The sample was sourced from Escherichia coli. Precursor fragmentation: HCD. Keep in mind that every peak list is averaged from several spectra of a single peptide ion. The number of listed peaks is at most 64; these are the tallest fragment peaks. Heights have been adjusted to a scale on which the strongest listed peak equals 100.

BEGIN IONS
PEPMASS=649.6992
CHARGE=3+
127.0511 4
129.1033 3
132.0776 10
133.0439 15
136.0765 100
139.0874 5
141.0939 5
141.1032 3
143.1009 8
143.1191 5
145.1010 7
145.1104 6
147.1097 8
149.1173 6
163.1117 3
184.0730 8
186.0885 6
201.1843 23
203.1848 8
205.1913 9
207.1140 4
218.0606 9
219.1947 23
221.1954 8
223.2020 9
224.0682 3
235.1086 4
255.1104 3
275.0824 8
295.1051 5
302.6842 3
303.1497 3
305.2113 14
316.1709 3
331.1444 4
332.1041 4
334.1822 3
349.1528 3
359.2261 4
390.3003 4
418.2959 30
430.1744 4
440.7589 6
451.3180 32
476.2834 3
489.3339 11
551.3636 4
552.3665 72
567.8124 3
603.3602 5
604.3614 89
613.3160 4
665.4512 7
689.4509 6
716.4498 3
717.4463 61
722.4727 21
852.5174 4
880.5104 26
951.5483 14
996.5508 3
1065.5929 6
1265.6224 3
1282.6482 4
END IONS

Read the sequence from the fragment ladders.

The precursor at m/z 649.6992, charge 3+, has a neutral mass of 1946.076 Da.

Series: y; read from: C-terminus; start: water plus a proton (19.018):
y1 451.3180: +432.3002 = K(+304.21)
y2 552.3665: +101.0485 = T
y3 665.4512: +113.0847 = L/I
y4 722.4727: +57.0215 = G
y? 996.5508: +274.0781 = a gap (residues unknown)
Remainder from the last y ion to MH+: 950.53 = a gap (residues unknown)

Series: b; read from: N-terminus; start: a proton (1.007):
b1 418.2959: +417.2886 = L/I with the terminal +304.21
b2 489.3339: +71.0380 = A
b3 604.3614: +115.0275 = D
b4 717.4463: +113.0849 = L/I
b5 880.5104: +163.0641 = Y
b6 951.5483: +71.0379 = A
b7 1065.5929: +114.0446 = N
b9 1282.6482: +217.0553 = a gap that fits C + N (order open)
Taking water and the last b ion from MH+ leaves 646.42 = a gap (residues unknown)

Given the precursor mass, the b ion at 1065.5929 and the y ion at 722.4727 break bonds that are 160.02 apart: a gap that fits C + G (order open)

The steps fix [iTRAQ8plex]-LADLYAN[160.02 Da]GLTK[iTRAQ8plex], where a mass stands for residues that they leave open. Leu and Ile weigh the same, so both are written L.

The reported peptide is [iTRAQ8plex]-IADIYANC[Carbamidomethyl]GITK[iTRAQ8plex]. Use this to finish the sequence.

160.02 Da is C[Carbamidomethyl], whose residues add up to 160.031.
Peptide mass: 1946.076 Da (calculated).

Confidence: 99%
Ion assignments: 133.0439 = imm(C(cam)), 136.0765 = imm(Y), 186.0885 = internal AN, 207.1140 = internal YA-CO, 218.0606 = internal C[Carbamidomethyl]G, 235.1086 = internal YA, 275.0824 = internal NC[Carbamidomethyl], 305.2113 = intact tag, 331.1444 = internal C[Carbamidomethyl]GI, 332.1041 = internal NC[Carbamidomethyl]G, 349.1528 = internal YAN, 390.3003 = a1, 418.2959 = b1, 451.3180 = y1, 489.3339 = b2, 552.3665 = y2, 604.3614 = b3, 665.4512 = y3, 689.4509 = a4, 717.4463 = b4, 722.4727 = y4, 852.5174 = a5, 880.5104 = b5, 951.5483 = b6, 996.5508 = y6, 1065.5929 = b7, 1265.6224 = b9-NH3, 1282.6482 = b9